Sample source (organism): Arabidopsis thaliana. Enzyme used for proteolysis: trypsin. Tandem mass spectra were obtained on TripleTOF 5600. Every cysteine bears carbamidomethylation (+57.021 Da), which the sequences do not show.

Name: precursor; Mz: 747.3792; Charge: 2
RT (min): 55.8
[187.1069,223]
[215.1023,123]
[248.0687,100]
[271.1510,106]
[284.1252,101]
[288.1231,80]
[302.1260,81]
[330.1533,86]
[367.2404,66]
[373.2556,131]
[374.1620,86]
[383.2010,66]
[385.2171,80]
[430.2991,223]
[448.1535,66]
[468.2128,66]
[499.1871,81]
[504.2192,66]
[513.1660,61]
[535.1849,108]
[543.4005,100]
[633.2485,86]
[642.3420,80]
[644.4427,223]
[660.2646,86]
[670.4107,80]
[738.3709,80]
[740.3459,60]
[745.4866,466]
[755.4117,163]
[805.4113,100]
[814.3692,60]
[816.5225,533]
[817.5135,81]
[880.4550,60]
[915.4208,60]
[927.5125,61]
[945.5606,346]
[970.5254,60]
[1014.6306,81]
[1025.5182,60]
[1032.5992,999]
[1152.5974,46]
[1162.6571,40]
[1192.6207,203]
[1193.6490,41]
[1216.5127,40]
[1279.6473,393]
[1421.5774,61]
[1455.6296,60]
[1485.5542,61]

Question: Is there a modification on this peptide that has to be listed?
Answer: No modifications to list.

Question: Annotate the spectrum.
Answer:
y10	1032.60
y8	816.52
y7	745.49
y12	1279.65
y9	945.56
a2	187.11
y4	430.30
y6	644.44
y11	1192.62
b2	215.10
b3-H2O	284.13
internal-SC	248.07
precursor-H2O(2+)	738.37

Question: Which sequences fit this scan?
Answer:
#1 DVSCSEATTIGLIK, 0.99

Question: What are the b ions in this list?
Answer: b2.

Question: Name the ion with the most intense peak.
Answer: At m/z 1032.5992: y10, corresponding to the last 10 residues (SEATTIGLIK), charge 1+.

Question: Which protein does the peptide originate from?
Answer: V-type proton ATPase subunit a2 (VHA-a2, Q9SJT7), residues 507 to 520 (other genes whose proteins hold it: 5).

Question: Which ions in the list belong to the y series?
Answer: y4, y6, y7, y8, y9, y10, y11 and y12.